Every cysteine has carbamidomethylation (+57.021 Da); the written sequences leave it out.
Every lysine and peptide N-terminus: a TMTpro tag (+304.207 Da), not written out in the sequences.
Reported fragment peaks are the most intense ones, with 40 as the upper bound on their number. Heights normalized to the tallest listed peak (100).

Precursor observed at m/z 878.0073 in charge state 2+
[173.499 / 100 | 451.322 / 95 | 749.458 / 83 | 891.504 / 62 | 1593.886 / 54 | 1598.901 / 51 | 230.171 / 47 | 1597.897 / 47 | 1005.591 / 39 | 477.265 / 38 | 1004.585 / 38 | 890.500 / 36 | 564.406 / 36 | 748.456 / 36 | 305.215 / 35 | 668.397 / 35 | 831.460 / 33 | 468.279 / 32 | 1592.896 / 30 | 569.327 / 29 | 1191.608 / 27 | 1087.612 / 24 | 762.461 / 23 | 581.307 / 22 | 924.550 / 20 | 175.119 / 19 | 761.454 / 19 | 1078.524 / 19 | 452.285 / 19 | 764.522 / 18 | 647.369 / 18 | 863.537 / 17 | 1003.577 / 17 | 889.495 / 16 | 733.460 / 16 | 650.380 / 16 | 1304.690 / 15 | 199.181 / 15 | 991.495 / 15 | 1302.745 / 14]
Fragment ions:
| m/z | ion |
|---|---|
| 305.215 | cleaved tag |
| 451.322 | y1 |
| 468.279 | b1 |
| 564.406 | y2 |
| 569.327 | b2 |
| 650.380 | b3-H2O |
| 668.397 | b3 |
| 764.522 | y4 |
| 831.460 | b4 |
| 924.550 | y5 |
| 991.495 | b5 |
| 1078.524 | b6 |
| 1087.612 | y6 |
| 1191.608 | b7 |
| 1304.690 | b8 |
Possible sequences:
1) YTVYCSLIK | near certain, 99%
Theoretical neutral mass: 1753.9934 Da
Precursor error: +3.8 ppm
Explained intensity: 34%
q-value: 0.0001
Organism: Mus musculus
Observed mass: 1754.000 Da
Residues the ladder does not order: none

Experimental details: The sample derives from Mus musculus. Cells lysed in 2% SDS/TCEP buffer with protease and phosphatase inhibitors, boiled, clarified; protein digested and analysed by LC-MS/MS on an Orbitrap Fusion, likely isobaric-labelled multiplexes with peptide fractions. Digestion protease: trypsin. Instrument = Orbitrap Fusion; fragmentation = HCD.